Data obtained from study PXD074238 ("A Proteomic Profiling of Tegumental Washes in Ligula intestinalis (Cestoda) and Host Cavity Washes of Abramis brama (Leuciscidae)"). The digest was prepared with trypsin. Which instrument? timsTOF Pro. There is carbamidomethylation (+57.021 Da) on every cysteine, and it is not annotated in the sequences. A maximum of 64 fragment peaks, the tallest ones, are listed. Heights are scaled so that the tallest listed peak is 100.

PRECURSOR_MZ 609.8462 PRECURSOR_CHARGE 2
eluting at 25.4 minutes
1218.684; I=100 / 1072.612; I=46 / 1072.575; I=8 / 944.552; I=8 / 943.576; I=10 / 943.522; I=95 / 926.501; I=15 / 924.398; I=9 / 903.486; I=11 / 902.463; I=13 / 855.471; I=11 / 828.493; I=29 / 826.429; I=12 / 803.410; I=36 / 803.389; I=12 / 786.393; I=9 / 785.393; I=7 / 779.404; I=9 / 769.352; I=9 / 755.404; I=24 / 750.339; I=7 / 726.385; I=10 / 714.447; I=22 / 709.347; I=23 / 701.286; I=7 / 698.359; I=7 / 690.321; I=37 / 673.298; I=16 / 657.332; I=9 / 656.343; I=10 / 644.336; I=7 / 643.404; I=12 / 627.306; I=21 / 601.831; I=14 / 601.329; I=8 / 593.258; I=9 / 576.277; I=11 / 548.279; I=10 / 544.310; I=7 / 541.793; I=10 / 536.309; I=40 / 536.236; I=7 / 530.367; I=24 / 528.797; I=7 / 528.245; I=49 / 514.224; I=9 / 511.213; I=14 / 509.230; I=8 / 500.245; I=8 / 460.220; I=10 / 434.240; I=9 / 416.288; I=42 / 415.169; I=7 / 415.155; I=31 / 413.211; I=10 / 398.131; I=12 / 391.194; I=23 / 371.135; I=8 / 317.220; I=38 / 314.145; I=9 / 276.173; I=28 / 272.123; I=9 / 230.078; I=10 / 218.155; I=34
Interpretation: FKDNANIVVAK 0.99
Precursor mass error: +0.8 ppm; Explained intensity: 55%; Cleavages seen: 9 of 10; Precursor neutral mass: 1217.678 Da; Stretches of unproven order: V9-A10
Explained peaks: y3 +VAK 317.220; y4 +V 416.288; y6 +NI 643.404; y7 +A 714.447; y8 +N 828.493; y9 +D 943.522; y10++ +K 536.309; b2 +FK 276.173; b3 +D 391.194; b5 +NA 576.277; b6 +N 690.321; b7 +I 803.410; b8 +V 902.463; b10 +VA 1072.575; y9-NH3 926.501; b6-NH3 673.298; b7-H2O 785.393; b7-NH3 786.393; a5 548.279; p-NH3++ 601.329; p 1218.684; internal-DN 230.078; internal-NANI 413.211; internal-DNAN 415.155